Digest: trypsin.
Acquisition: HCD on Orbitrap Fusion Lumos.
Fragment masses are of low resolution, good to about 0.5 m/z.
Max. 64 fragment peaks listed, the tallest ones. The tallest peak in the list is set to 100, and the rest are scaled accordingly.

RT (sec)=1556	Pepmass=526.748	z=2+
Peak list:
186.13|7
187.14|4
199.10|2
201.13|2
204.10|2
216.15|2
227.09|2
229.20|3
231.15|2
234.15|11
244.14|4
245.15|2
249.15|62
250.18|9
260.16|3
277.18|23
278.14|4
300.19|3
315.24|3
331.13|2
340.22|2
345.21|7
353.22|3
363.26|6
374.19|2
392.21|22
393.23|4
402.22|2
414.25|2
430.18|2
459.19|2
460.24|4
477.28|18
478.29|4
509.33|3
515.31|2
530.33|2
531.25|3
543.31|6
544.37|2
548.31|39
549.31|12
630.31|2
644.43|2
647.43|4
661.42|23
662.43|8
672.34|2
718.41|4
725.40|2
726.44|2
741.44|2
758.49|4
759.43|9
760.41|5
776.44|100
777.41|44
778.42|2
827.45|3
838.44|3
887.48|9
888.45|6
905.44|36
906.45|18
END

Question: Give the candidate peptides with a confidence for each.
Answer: FEDLANESK
Assignment confidence: almost certain

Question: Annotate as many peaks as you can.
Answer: {"776.44": "y_7", "249.15": "a_2", "777.41": "y_7 iso1", "548.31": "y_5", "905.44": "y_8", "661.42": "y_6", "277.18": "b_2", "392.21": "b_3", "906.45": "b_8", "477.28": "y_4", "549.31": "y_5 iso1", "234.15": "y_2", "887.48": "y_8-18", "759.43": "y_7-17", "662.43": "y_6 iso1", "345.21": "y_3-18", "363.26": "y_3", "760.41": "y_7-17 iso1", "393.23": "b_3 iso1", "758.49": "y_7-18", "460.24": "y_4-17", "478.29": "y_4 iso1", "531.25": "y_5-17", "216.15": "y_2-18", "459.19": "y_4-18", "530.33": "y_5-18", "374.19": "b_3-18", "672.34": "b_6-18"}

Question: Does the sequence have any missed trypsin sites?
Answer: It has none.